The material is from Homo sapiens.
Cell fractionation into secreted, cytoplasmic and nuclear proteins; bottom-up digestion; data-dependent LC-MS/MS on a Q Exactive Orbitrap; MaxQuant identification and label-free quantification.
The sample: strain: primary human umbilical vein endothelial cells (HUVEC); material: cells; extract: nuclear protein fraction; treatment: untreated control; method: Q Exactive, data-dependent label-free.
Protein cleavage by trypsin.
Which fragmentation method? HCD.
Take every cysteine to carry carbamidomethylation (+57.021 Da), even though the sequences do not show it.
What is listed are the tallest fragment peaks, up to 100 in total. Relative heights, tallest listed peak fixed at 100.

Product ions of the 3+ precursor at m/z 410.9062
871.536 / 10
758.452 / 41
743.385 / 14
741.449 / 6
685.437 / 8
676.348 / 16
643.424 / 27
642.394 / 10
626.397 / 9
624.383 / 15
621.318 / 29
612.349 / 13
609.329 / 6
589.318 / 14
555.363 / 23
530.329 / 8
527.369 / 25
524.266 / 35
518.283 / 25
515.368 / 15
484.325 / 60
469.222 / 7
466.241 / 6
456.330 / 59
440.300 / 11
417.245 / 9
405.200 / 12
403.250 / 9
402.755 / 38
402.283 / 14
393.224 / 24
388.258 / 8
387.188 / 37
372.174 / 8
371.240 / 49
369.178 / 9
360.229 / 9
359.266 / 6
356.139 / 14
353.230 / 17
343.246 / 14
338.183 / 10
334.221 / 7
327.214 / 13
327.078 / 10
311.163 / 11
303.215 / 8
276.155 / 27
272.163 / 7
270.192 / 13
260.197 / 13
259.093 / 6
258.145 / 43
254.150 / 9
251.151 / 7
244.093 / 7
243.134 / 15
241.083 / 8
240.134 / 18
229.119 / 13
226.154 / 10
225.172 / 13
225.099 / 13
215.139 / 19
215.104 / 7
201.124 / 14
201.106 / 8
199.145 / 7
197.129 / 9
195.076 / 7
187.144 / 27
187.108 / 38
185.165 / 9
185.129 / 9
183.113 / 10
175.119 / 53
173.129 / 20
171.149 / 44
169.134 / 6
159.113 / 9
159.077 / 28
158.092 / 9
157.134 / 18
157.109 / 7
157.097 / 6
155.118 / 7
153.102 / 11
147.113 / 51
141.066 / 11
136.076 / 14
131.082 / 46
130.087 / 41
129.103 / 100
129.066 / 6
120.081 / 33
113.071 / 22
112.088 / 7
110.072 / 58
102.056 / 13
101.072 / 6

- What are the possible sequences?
  RLTLASALEEK, confident

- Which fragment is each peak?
  102.056 = E immonium, 112.088 = R-17 immonium, 129.103 = y_1-18, 130.087 = y_1-17, 147.113 = y_1, 254.150 = LAS-18 internal, 258.145 = y_2-18, 270.192 = b_2, 272.163 = LAS internal, 276.155 = y_2, 343.246 = a_3, 353.230 = b_3-18, 371.240 = b_3, 372.174 = LEE internal, 387.188 = y_3-18, 405.200 = y_3, 456.330 = a_4, 484.325 = b_4, 518.283 = y_4, 527.369 = a_5, 555.363 = b_5, 589.318 = y_5, 624.383 = b_6-18, 642.394 = b_6, 676.348 = y_6
Looks chimeric with: VVGTIDQLVKR (3+), giving 175.119 = y_1, 199.145 = b_2, 303.215 = y_2, 402.283 = y_3, 515.368 = y_4, 643.424 = y_5, 758.452 = y_6, 871.536 = y_7